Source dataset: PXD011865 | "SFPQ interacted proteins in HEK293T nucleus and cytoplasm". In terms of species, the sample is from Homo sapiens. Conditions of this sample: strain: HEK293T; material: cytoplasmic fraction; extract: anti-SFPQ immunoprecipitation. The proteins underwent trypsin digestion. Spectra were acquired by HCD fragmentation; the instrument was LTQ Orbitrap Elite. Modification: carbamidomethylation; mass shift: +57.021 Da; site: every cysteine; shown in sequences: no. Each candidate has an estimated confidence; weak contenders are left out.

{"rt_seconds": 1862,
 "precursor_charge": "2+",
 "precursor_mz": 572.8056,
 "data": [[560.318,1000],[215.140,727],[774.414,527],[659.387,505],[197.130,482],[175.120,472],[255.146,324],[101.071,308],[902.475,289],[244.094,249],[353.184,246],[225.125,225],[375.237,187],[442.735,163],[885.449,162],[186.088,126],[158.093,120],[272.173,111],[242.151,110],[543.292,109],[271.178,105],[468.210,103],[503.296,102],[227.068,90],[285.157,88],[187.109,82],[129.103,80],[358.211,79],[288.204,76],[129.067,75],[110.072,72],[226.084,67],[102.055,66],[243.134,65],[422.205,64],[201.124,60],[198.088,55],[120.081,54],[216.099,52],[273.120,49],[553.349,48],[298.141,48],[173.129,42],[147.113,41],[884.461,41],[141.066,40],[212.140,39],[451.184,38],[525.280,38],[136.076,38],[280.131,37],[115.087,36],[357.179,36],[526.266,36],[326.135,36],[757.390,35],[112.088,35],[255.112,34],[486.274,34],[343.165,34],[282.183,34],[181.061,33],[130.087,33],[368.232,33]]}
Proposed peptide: ELQDVGQSLR
Certainty: very strong
Chemical formula: C47H81N15O18; Monoisotopic mass: 1143.5884 Da; Precursor mass error: +7.2 ppm; Matched intensity: 76%; Cleavages seen: 8 of 9; From protein: Spindle assembly abnormal protein 6 homolog (SASS6, Q6UVJ0); Protein's organism: Homo sapiens; Measured neutral mass: 1143.597 Da
Annotation: 175.12 y1, 288.20 y2, 375.24 y3, 503.30 y4, 560.32 y5, 659.39 y6, 774.41 y7, 902.48 y8, 243.13 b2, 158.09 y1-NH3, 271.18 y2-NH3, 358.21 y3-NH3, 486.27 y4-NH3, 543.29 y5-NH3, 757.39 y7-NH3, 884.46 y8-H2O, 885.45 y8-NH3, 442.74 y8-H2O++, 225.13 b2-H2O, 353.18 b3-H2O, 468.21 b4-H2O, 102.06 a1, 215.14 a2, 173.13 internal SL-CO, 186.09 internal GQ, 198.09 internal QS-H2O, 201.12 internal SL, 216.10 internal QS, 242.15 internal LQ, 244.09 internal QD, 255.11 internal GQS-H2O, 273.12 internal GQS, 285.16 internal VGQ, 343.17 internal QDV, 357.18 internal LQD, 101.07 Imm-Q, 112.09 Imm-R-NH3